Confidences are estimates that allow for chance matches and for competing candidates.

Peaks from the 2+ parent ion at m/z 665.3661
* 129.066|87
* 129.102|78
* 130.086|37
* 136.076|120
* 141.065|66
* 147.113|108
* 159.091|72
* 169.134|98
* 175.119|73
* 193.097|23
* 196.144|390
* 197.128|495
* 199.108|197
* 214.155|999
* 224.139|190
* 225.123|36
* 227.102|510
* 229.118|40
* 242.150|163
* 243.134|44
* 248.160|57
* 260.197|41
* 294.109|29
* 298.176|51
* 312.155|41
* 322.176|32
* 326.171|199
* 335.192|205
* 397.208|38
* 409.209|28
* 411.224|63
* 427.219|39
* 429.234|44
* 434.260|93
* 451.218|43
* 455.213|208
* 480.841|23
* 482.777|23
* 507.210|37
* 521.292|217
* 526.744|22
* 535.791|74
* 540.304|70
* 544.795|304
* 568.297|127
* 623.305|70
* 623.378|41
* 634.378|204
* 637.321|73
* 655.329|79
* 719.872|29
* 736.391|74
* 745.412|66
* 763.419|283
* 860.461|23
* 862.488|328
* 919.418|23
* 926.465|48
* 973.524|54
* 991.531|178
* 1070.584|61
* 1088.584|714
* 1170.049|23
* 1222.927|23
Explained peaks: 147.113 y1, 248.160 y2, 335.192 y3, 434.260 y4, 521.292 y5, 634.378 y6, 763.419 y7, 862.488 y8, 991.531 y9, 1088.584 y10, 544.795 y10++, 242.150 b2, 129.102 y1-H2O, 130.086 y1-NH3, 745.412 y7-H2O, 973.524 y9-H2O, 535.791 y10-H2O++, 224.139 b2-H2O, 225.123 b2-NH3, 322.176 b3-NH3, 451.218 b4-NH3, 214.155 a2, 199.108 PE-CO internal, 227.102 PE internal, 229.118 EV internal, 243.134 EL internal, 326.171 PEV internal, 429.234 VELS internal, 455.213 PEVE internal, 568.297 PEVEL internal, 655.329 PEVELS internal
Candidates, best first: {"QLPEVELSVSTK": "99%"}
Modified residues: none
Monoisotopic mass: 1328.7187 Da
Share of listed intensity explained: 71%
Precursor neutral mass: 1328.718 Da

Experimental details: The sample comes from Homo sapiens. Conditions of this sample: clinical group: histologically normal; time: adult; material: monocytes; extract: basic reversed-phase peptide fractionation; method: basic reversed-phase fractionation, LTQ Orbitrap Elite; fraction: 07. MS2 fragmentation method: HCD.